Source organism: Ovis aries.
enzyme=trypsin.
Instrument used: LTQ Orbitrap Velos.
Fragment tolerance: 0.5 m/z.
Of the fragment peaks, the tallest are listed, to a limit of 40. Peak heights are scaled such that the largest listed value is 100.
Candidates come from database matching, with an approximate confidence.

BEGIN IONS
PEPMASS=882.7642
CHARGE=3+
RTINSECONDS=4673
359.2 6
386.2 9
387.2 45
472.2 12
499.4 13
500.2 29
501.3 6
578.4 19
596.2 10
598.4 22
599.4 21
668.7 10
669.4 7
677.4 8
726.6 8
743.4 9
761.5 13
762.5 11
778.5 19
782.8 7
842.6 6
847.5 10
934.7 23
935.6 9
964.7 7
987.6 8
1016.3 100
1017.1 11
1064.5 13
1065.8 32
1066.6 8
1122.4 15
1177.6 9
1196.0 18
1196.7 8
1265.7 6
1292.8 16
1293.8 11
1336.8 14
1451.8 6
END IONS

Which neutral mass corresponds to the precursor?
Neutral mass: 2645.271 Da; formula: (m/z − 1.00728) × 3.

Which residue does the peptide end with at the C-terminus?
R, arginine.

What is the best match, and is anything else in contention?
QQFLVYC[+71.0371]EIDGSGNGWTVFQKR [90%]

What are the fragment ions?
- 386.2: b3-H2O
- 387.2: b3-NH3
- 499.4: b4-H2O
- 500.2: b4-NH3
- 501.3: b4-NH3 M+1
- 578.4: y4
- 598.4: b5-H2O or b9 2+
- 668.7: y12 2+
- 677.4: y5
- 726.6: y13 2+
- 761.5: b6-H2O or y6-NH3
- 778.5: y6
- 782.8: y14 2+
- 847.5: y15 2+
- 934.7: y16 2+
- 964.7: y7
- 1016.3: y17 2+
- 1064.5: b8-H2O
- 1065.8: y18 2+
- 1122.4: y19 2+
- 1177.6: b9-H2O
- 1196.0: y20 2+
- 1292.8: b10-H2O
- 1293.8: b10-H2O M+1
- 1336.8: y12
- 1451.8: y13

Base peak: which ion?
The ion y17 2+ accounts for m/z 1016.3: the last 17 residues (YCEIDGSGNGWTVFQKR), charge 2+.